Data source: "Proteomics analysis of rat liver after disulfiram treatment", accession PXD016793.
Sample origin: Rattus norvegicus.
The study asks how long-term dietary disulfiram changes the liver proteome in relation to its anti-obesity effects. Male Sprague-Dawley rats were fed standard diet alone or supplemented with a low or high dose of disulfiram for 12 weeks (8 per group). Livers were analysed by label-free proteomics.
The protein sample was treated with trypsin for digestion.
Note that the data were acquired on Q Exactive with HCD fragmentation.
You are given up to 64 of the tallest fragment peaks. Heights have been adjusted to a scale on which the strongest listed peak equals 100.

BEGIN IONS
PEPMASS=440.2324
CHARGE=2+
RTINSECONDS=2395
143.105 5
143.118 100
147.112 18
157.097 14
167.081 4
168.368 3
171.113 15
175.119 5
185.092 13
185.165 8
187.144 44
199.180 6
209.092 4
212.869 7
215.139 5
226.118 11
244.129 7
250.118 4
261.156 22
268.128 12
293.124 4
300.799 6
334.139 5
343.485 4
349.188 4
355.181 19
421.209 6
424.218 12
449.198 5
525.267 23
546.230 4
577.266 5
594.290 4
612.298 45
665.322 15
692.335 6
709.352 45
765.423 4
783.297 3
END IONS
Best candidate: GLPSTYNK
Reliability: near certain, 99%
Error: +0.5 ppm
Share of listed intensity explained: 65%
Bonds covered: 6 of 7
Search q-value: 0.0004
Residues the ladder does not order: G1-L2
Peak annotations: y1 147.112 | y2 261.156 | y3 424.218 | y4 525.267 | y5 612.298 | y6 709.352 | y6++ 355.181 | b2 171.113 | y2-NH3 244.129 | y5-H2O 594.290 | a2 143.118 | internal PS-CO 157.097 | internal PS-H2O 167.081 | internal PS 185.092